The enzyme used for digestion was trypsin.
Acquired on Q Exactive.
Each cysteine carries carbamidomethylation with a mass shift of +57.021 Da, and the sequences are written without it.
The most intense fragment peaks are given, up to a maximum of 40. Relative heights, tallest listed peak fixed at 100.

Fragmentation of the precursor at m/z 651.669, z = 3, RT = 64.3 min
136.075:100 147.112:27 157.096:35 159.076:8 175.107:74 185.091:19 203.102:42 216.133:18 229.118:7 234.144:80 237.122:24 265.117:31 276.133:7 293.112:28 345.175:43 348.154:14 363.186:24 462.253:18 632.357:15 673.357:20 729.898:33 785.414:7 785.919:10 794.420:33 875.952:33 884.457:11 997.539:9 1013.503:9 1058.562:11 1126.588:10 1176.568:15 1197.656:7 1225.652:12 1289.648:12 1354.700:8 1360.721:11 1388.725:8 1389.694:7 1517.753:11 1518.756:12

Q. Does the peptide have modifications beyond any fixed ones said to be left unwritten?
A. No, none.

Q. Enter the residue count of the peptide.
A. It contains 17 residues.

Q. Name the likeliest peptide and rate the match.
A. TTYEIMRPESIGLVESK (confident, 99%)

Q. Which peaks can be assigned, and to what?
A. 136.075: imm. Y; 147.112: y1+; 175.107: a2+; 185.091: b2-H2O+; 203.102: b2+; 216.133: y2-H2O+; 229.118: internal-VE; 234.144: y2+; 237.122: internal-TY-CO; 265.117: internal-TY; 293.112: internal-YE; 345.175: y3-H2O+; 348.154: b3-H2O+; 363.186: y3+; 462.253: y4+; 632.357: y6+; 673.357: y12++; 729.898: y13++; 785.414: y14-H2O++; 785.919: y14-H2O++ iso1; 794.420: y14++; 875.952: y15++; 1058.562: y10+